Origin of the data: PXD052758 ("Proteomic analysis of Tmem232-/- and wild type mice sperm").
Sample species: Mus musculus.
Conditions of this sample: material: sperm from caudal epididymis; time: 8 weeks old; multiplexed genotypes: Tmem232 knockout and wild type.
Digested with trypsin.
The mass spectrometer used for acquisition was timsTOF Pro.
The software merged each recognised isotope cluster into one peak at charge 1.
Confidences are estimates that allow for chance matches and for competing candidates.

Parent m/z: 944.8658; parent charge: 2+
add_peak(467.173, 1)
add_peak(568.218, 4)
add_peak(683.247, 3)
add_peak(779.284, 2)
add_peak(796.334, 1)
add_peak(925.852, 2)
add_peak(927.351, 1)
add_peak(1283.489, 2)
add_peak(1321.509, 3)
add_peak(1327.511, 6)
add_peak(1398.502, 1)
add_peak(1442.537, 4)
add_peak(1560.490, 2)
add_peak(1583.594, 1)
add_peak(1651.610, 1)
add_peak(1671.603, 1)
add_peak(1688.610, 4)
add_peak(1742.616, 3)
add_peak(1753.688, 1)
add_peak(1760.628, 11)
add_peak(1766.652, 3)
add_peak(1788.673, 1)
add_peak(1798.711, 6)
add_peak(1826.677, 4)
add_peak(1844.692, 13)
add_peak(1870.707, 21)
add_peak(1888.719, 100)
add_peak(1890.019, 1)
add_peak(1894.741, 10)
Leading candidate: not identified
Precursor neutral mass: 1887.717 Da